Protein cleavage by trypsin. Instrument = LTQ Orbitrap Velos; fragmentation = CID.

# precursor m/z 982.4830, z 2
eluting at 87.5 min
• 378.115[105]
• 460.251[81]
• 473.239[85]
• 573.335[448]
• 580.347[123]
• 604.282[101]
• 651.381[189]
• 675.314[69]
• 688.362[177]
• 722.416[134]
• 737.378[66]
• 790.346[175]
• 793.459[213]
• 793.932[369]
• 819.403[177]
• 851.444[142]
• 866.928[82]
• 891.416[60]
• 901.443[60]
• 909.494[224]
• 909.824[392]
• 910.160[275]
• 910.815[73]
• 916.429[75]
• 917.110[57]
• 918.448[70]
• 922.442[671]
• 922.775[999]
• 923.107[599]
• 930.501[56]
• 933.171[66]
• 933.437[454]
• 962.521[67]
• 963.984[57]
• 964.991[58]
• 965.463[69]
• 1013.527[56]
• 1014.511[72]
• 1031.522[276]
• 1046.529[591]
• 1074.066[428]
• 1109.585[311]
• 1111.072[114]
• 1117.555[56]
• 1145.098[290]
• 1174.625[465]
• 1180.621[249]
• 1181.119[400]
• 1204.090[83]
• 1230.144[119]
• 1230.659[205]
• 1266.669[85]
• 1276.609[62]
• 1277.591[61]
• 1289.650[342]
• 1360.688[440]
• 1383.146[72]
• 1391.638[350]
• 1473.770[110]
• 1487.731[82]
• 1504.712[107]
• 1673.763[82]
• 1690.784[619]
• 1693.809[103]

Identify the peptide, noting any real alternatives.
MMDLLADKLNMDIADVR
Certainty: very strong

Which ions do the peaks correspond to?
| m/z | ion |
|---|---|
| 460.251 | y4 |
| 573.335 | y5 |
| 688.362 | y6 |
| 819.403 | y7 |
| 933.437 | y8 |
| 1046.529 | y9 |
| 1174.625 | y10 |
| 1289.650 | y11 |
| 1360.688 | y12 |
| 1473.770 | y13 |
| 793.932 | y14²⁺ |
| 851.444 | y15²⁺ |
| 378.115 | b3 |
| 604.282 | b5 |
| 675.314 | b6 |
| 790.346 | b7 |
| 918.448 | b8 |
| 1031.522 | b9 |
| 1276.609 | b11 |
| 1391.638 | b12 |
| 1504.712 | b13 |
| 1690.784 | b15 |
| 1673.763 | b15-NH3 |
| 473.239 | int. MDLL |

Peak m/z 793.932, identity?
m/z 793.932 represents y14²⁺, namely the last 14 residues (LLADKLNMDIADVR), charge 2+.

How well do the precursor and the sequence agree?
Expected m/z 982.4861; deviation -3.2 ppm.

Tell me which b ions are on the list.
b3, b5, b6, b7, b8, b9, b11, b12, b13 and b15.

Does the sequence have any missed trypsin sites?
Yes, 1: after K8.